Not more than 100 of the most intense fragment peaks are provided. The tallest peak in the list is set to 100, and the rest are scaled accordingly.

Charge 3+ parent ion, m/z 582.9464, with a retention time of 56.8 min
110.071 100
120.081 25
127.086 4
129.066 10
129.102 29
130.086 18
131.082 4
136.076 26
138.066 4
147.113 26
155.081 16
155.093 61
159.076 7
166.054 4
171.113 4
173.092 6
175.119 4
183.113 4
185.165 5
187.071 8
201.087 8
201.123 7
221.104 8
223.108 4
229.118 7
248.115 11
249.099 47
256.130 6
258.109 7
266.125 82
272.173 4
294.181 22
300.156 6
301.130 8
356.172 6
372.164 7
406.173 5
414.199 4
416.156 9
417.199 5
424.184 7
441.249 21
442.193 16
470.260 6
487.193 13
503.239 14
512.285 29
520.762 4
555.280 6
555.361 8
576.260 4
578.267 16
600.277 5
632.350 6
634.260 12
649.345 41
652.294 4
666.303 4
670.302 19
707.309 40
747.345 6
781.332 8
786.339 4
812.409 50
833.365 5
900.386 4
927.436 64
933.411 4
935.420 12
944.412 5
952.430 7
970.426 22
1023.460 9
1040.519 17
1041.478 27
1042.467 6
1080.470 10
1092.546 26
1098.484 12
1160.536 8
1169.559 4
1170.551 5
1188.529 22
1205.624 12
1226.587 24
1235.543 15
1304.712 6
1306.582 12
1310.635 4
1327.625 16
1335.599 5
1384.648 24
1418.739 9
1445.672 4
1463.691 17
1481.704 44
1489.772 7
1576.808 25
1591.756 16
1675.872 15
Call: HQPGTGEIDYHAFFK - 99%
Modified residues: none | Calculated mass: 1745.8162 Da | Intensity explained: 68% | Bonds covered: 13 of 14 | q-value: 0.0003 | Precursor neutral mass: 1745.817 Da
Marked peaks:
110.071  imm(H)
266.125  b2
927.436  y7
812.409  y6
249.099  b2-NH3
1481.704  y13
649.345  y5
707.309  b7
129.102  y1-H2O
512.285  y4
136.076  imm(Y)
147.113  y1
120.081  imm(F)
1384.648  y12
1226.587  y10
294.181  y2
441.249  y3
130.086  y1-NH3
1040.519  y8
1463.691  y13-H2O
1327.625  y11
442.193  PGTGE internal
155.081  PG internal
578.267  b6
1591.756  y14-H2O
1235.543  b11
503.239  b5-H2O
487.193  DYHA internal
1098.484  b10
935.420  b9
1306.582  b12
248.115  b2-H2O
1080.470  b10-H2O
416.156  DYH internal
301.130  YH internal
187.071  GE internal
229.118  ID internal
201.123  ID-CO internal
372.164  YHA internal
159.076  GT internal
300.156  GEI internal
356.172  HAF internal
256.130  PGT internal
555.280  PGTGEI internal
131.082  GT-CO internal
520.762  y8 2+
127.086  PG-CO internal
1169.559  y9

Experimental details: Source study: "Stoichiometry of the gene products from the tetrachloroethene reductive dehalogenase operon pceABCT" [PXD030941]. Protease used: trypsin. Analysis was carried out on Orbitrap Exploris 480.